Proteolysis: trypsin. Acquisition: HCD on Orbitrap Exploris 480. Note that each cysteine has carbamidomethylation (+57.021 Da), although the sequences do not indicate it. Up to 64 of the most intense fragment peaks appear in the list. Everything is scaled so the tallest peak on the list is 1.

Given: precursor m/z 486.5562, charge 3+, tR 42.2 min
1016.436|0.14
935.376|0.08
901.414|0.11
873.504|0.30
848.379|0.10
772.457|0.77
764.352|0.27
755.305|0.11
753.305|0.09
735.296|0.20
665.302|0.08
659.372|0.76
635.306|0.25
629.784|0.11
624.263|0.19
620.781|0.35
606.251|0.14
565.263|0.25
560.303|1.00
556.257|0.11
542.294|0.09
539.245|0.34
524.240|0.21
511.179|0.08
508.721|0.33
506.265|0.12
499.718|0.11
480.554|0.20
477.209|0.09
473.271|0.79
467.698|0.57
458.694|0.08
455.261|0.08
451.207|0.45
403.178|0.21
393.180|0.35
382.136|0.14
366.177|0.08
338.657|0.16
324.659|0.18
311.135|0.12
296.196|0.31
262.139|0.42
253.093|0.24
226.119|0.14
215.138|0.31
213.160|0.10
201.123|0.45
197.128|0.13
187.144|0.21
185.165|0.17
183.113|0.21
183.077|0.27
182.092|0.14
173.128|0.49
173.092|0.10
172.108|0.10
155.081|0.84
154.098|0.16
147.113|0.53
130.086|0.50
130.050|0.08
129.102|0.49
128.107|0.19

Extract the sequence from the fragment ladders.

The precursor ion at m/z 486.5562 carries charge 3+, so its neutral mass is 1456.647 Da.

From the C-terminus, the y series, with water plus one proton (19.018) as its origin:
y1 147.113: +128.095 = K
y2 262.139: +115.026 = D
y3 393.180: +131.041 = M
y4 506.265: +113.085 = L/I
y5 635.306: +129.041 = E
y6 764.352: +129.046 = E
y7 901.414: +137.062 = H
y8 1016.436: +115.022 = D
Delta mass, final y ion to intact peptide (MH+): 441.22 = an unread stretch

These singly charged ions give only part of the sequence: [gap 441.22]DHEELMDK. L = Leu or Ile.

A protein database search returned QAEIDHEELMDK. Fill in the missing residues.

441.22 Da is QAEI, whose residues add up to 441.222.
The whole peptide comes to 1456.650 Da, against 1456.647 measured.

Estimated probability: 0.99
Peak assignments:
y1-H2O	129.10
y1-NH3	130.09
y1	147.11
a2	172.11
b2-H2O	182.09
b2-NH3	183.08
internal DH	253.09
y2	262.14
b3-H2O	311.14
b6-H2O++	338.66
internal IDH	366.18
internal DHE	382.14
y3	393.18
b7-H2O++	403.18
y7++	451.21
b8-H2O++	467.70
p-H2O+++	480.55
y8-H2O++	499.72
y4	506.27
y8++	508.72
internal DHEE	511.18
b9-H2O++	524.24
b5-H2O	539.25
y9-H2O++	556.26
y9++	565.26
y10-H2O++	620.78
y10++	629.78
y5	635.31
y11++	665.30
y6	764.35
y7	901.41
b8-NH3	935.38
y8	1016.44